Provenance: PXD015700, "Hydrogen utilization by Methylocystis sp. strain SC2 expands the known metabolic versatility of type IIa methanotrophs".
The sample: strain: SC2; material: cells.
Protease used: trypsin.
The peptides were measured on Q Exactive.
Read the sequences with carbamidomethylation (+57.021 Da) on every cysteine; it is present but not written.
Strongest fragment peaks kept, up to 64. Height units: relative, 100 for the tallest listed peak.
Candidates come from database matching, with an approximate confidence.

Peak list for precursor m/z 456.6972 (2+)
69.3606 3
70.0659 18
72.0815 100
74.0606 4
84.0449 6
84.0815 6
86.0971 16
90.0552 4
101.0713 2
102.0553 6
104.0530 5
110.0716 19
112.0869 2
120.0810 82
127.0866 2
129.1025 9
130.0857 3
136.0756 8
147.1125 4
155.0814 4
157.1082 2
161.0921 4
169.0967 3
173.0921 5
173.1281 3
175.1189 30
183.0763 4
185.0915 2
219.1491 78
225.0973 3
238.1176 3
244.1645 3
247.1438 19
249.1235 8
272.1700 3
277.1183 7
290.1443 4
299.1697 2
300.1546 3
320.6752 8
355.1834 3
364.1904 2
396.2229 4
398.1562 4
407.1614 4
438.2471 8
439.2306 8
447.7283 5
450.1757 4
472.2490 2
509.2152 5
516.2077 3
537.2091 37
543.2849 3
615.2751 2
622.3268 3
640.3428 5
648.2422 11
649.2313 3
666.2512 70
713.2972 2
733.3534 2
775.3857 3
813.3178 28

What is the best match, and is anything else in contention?
* VFESCDR | 0.99

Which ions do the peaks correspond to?
72.0815 Imm-V; 84.0449 Imm-E-H2O; 102.0553 Imm-E; 112.0869 Imm-R-NH3; 120.0810 Imm-F; 157.1082 y1-H2O; 175.1189 y1; 219.1491 a2; 247.1438 b2; 249.1235 internal FE-CO; 277.1183 internal FE; 290.1443 y2; 398.1562 y6-H2O++; 407.1614 y6++; 450.1757 y3; 537.2091 y4; 648.2422 y5-H2O; 666.2512 y5; 813.3178 y6

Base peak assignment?
The peak at m/z 72.0815 is Imm-V: the immonium ion of valine.